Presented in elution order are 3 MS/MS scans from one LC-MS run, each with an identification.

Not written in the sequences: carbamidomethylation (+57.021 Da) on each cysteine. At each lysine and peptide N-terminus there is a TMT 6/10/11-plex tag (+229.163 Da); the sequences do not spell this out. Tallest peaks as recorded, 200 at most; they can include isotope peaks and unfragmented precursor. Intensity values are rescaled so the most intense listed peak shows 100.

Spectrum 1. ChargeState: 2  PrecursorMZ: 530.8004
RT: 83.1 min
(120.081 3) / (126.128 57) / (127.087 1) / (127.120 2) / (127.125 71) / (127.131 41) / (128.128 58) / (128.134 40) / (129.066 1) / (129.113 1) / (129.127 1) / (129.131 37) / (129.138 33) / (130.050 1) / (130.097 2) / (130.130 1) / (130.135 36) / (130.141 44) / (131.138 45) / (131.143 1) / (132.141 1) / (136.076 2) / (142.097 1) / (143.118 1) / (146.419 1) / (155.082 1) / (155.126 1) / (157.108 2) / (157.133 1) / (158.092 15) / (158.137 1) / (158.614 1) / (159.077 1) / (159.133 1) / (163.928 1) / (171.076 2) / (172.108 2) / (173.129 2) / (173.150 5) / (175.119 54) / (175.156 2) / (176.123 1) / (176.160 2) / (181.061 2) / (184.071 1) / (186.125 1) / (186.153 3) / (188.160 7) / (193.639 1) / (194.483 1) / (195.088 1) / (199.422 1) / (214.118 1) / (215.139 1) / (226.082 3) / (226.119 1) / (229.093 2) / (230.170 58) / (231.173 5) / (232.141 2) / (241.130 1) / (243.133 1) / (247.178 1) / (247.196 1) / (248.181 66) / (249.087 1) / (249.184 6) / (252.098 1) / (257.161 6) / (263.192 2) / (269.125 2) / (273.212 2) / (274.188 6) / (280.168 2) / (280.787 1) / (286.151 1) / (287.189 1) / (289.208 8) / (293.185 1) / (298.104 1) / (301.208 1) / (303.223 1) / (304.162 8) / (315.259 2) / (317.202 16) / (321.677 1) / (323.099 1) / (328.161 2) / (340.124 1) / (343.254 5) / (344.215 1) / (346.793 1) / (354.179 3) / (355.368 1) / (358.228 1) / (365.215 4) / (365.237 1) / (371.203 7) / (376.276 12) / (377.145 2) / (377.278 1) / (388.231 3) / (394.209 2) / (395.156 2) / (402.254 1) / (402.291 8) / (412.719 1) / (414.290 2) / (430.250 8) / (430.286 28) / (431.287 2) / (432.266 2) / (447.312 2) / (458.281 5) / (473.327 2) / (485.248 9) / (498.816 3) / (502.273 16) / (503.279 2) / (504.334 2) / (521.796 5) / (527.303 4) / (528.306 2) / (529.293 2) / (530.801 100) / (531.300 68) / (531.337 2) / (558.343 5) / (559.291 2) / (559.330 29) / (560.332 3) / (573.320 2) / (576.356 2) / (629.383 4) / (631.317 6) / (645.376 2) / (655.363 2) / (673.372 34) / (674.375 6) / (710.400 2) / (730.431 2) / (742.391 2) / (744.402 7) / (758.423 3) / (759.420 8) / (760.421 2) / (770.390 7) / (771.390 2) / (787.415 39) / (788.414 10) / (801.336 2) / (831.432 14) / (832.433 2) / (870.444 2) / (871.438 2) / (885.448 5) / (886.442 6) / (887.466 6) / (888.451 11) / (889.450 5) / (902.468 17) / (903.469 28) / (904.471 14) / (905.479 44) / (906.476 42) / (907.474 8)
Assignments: 175.12 is y1, 274.19 is y2, 388.23 is y3, 502.27 is y4, 631.32 is y5, 744.40 is y6, 317.20 is b1, 430.29 is b2, 559.33 is b3, 673.37 is b4, 787.42 is b5, 157.11 is y1-H2O, 158.09 is y1-NH3, 257.16 is y2-NH3, 371.20 is y3-NH3, 485.25 is y4-NH3, 655.36 is b4-H2O, 770.39 is b5-NH3, 289.21 is a1, 402.29 is a2, 645.38 is a4, 759.42 is a5, 521.80 is precursor-H2O²⁺, 530.80 is precursor²⁺, 186.13 is int(NV-CO), 214.12 is int(NV), 215.14 is int(IQ[Deamidated]-CO), 229.09 is int(NN), 243.13 is int(IQ[Deamidated]), 328.16 is int(NNV), 129.11 is immonium R, 230.17 is cleaved tag, 126.13 is reporter, 127.12 is reporter, 127.13 is reporter, 127.13 is reporter, 128.13 is reporter, 128.13 is reporter, 129.13 is reporter, 129.13 is reporter, 129.14 is reporter, 130.13 is reporter, 130.14 is reporter, 130.14 is reporter, 131.14 is reporter, 131.14 is reporter, 132.14 is reporter M+1, 176.12 is y1 M+1, 231.17 is cleaved tag M+1, 431.29 is b2 M+1, 503.28 is y4 M+1, 531.30 is precursor²⁺ M+1, 560.33 is b3 M+1, 674.38 is b4 M+1, 760.42 is a5 M+1, 771.39 is b5-NH3 M+1, 788.41 is b5 M+1
Best candidate: SIQ[Deamidated]NNVR - near certain, 99%
PTMs: deamidation on Q3
Calculated monoisotopic mass: 1059.5876 Da
Precursor error: -1.2 ppm
Intensity explained: 69%

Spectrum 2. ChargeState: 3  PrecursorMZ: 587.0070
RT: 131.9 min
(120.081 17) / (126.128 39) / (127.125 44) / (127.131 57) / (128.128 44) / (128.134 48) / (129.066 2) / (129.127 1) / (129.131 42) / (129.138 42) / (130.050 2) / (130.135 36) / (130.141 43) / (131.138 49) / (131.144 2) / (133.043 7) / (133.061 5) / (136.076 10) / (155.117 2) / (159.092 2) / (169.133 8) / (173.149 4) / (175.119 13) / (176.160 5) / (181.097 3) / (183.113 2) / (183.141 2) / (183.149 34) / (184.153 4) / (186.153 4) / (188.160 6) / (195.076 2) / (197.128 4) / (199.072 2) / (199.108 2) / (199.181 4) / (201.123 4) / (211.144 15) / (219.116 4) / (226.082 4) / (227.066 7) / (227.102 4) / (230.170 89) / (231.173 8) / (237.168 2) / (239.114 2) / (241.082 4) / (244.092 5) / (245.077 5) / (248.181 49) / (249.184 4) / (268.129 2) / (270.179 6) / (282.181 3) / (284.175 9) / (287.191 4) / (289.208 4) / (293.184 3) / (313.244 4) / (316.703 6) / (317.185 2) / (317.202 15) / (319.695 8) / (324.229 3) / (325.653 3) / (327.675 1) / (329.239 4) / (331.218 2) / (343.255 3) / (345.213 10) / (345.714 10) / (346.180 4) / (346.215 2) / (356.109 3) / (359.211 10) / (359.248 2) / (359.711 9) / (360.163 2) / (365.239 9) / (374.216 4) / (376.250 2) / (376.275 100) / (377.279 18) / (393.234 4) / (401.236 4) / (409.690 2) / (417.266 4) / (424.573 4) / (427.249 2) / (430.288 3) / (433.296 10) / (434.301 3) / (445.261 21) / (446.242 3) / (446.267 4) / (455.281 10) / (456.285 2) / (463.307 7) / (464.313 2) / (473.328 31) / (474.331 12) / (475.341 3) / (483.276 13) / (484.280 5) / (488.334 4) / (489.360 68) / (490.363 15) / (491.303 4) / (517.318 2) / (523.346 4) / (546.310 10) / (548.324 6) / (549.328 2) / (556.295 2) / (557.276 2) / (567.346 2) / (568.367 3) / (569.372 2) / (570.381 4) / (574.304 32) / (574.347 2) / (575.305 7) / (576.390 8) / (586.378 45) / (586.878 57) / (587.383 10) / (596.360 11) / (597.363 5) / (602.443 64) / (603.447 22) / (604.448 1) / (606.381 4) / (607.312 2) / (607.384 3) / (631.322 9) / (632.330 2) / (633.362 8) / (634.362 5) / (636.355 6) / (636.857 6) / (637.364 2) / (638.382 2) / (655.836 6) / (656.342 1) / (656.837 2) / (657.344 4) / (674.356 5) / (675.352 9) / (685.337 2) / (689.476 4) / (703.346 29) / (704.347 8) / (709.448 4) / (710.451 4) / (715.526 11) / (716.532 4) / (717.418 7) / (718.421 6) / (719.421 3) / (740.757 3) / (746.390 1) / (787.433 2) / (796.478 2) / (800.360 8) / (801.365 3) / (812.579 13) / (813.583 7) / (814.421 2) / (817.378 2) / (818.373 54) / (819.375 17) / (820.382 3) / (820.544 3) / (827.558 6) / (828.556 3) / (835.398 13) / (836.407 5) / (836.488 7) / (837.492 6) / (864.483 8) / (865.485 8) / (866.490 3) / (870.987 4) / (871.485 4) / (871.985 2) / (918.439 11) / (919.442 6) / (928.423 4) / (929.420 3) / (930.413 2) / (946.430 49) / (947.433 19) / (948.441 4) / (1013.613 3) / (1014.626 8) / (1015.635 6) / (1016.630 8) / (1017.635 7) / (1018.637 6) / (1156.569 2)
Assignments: 376.28 is y1, 489.36 is y2, 602.44 is y3, 715.53 is y4, 812.58 is y5, 317.20 is b1, 445.26 is b2, 574.30 is b3, 703.35 is b4, 818.37 is b5, 946.43 is b6, 1156.57 is b8, 359.25 is y1-NH3, 427.25 is b2-H2O, 556.30 is b3-H2O, 557.28 is b3-NH3, 685.34 is b4-H2O, 800.36 is b5-H2O, 928.42 is b6-H2O, 289.21 is a1, 417.27 is a2, 546.31 is a3, 675.35 is a4, 918.44 is a6, 183.15 is int(PI-CO), 211.14 is int(PI), 227.07 is int(ED-H2O), 244.09 is int(DQ), 245.08 is int(ED), 324.23 is int(PII), 230.17 is cleaved tag, 126.13 is reporter, 127.13 is reporter, 127.13 is reporter, 128.13 is reporter, 128.13 is reporter, 129.13 is reporter, 129.13 is reporter, 129.14 is reporter, 130.14 is reporter, 130.14 is reporter, 131.14 is reporter, 131.14 is reporter, 184.15 is int(PI-CO) M+1, 231.17 is cleaved tag M+1, 377.28 is y1 M+1, 446.27 is b2 M+1, 490.36 is y2 M+1, 575.31 is b3 M+1, 603.45 is y3 M+1, 604.45 is y3 M+2, 704.35 is b4 M+1, 716.53 is y4 M+1, 801.37 is b5-H2O M+1, 813.58 is y5 M+1, 819.38 is b5 M+1, 820.38 is b5 M+2, 919.44 is a6 M+1, 929.42 is b6-H2O M+1, 947.43 is b6 M+1, 948.44 is b6 M+2
Best candidate: SQEEDQPIIIK via the M+1 peak - near certain, 99%
PTMs: only the fixed ones
Calculated monoisotopic mass: 1756.9977 Da
Intensity explained: 61%

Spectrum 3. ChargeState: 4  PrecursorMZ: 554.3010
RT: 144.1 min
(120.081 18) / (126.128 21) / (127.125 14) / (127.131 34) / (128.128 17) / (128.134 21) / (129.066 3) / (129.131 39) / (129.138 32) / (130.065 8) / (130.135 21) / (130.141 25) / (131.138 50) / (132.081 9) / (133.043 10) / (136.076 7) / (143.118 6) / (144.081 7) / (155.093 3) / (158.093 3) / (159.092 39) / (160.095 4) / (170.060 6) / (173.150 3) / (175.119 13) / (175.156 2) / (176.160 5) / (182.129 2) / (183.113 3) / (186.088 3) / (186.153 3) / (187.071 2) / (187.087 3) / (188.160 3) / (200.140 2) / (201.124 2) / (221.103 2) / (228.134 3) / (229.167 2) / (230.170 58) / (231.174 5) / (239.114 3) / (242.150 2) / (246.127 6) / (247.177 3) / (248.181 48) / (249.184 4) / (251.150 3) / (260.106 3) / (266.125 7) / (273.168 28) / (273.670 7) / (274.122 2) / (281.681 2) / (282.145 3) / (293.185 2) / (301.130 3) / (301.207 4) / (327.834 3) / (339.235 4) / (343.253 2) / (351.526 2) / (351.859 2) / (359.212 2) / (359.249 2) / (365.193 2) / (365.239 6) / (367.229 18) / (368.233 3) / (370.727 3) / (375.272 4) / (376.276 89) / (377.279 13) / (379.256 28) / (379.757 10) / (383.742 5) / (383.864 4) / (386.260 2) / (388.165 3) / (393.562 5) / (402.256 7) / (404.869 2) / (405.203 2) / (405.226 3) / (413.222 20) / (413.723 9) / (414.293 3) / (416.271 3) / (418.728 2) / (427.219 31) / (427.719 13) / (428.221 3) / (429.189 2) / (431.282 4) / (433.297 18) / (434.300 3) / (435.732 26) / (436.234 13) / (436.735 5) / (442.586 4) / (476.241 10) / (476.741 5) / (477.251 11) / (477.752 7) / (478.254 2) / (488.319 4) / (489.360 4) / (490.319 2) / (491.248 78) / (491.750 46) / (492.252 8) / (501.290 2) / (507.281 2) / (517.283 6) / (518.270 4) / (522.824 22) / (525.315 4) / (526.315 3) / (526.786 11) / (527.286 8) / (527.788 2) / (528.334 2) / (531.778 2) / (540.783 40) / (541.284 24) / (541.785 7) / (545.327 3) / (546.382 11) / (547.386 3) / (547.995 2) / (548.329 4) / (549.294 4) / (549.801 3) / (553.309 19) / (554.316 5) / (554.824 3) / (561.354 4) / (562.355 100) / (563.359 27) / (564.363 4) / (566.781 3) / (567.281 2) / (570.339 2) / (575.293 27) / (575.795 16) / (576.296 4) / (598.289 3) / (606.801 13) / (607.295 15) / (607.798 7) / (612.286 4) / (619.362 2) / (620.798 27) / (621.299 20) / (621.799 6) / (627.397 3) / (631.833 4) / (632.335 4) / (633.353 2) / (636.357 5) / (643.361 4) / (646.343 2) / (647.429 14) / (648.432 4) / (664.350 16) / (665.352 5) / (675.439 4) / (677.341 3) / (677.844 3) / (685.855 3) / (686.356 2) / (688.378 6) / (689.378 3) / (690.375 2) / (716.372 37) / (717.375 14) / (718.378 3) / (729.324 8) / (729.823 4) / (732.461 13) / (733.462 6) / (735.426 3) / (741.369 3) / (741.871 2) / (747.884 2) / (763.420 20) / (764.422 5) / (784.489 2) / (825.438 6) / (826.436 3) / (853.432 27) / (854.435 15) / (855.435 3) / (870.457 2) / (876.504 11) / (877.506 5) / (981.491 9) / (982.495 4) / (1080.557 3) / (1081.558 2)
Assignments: 376.28 is y1, 562.36 is y2, 281.68 is y2²⁺, 675.44 is y3, 732.46 is y4, 367.23 is b1, 716.37 is b3, 853.43 is b4, 427.22 is b4²⁺, 981.49 is b5, 491.25 is b5²⁺, 327.83 is b5³⁺, 1080.56 is b6, 540.78 is b6²⁺, 620.80 is b7²⁺, 677.34 is b8²⁺, 741.37 is b9²⁺, 359.25 is y1-NH3, 545.33 is y2-NH3, 273.17 is y2-NH3²⁺, 531.78 is b6-H2O²⁺, 612.29 is b7-NH3²⁺, 339.24 is a1, 525.32 is a2, 688.38 is a3, 825.44 is a4, 158.09 is int(QG-CO), 186.09 is int(QG), 200.14 is int(QV-CO), 228.13 is int(QV), 242.15 is int(LQ), 246.13 is int(CL-CO), 260.11 is int(VC), 266.13 is int(HQ), 274.12 is int(CL), 301.13 is int(YH), 365.19 is int(HQV), 388.17 is int(QVC), 429.19 is int(YHQ), 133.04 is immonium C(cam), 136.08 is immonium Y, 159.09 is immonium W, 230.17 is cleaved tag, 126.13 is reporter, 127.13 is reporter, 127.13 is reporter, 128.13 is reporter, 128.13 is reporter, 129.13 is reporter, 129.14 is reporter, 130.14 is reporter, 130.14 is reporter, 131.14 is reporter, 160.10 is immonium W M+1, 231.17 is cleaved tag M+1, 273.67 is y2-NH3²⁺ M+1, 368.23 is b1 M+1, 377.28 is y1 M+1, 427.72 is b4²⁺ M+1, 428.22 is b4²⁺ M+2, 491.75 is b5²⁺ M+1, 492.25 is b5²⁺ M+2, 526.32 is a2 M+1, 541.28 is b6²⁺ M+1, 541.79 is b6²⁺ M+2, 563.36 is y2 M+1, 564.36 is y2 M+2, 621.30 is b7²⁺ M+1, 621.80 is b7²⁺ M+2, 677.84 is b8²⁺ M+1, 689.38 is a3 M+1, 717.38 is b3 M+1, 718.38 is b3 M+2, 733.46 is y4 M+1, 741.87 is b9²⁺ M+1, 826.44 is a4 M+1, 854.44 is b4 M+1, 855.44 is b4 M+2, 982.50 is b5 M+1, 1081.56 is b6 M+1
Best candidate: HWYHQVCLQGLWK via the M+1 peak - near certain, 99%
PTMs: only the fixed ones
Calculated monoisotopic mass: 2212.1770 Da
Intensity explained: 62%

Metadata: This one is from Homo sapiens. Sample conditions: material: lung tissue; clinical group: never-smoker lung adenocarcinoma without EGFR or ALK alteration; extract: tryptic peptides, high-pH reversed-phase fraction, global proteome; fraction: 1. The protein sample was treated with trypsin for digestion. How were the spectra acquired? On Q Exactive, using HCD.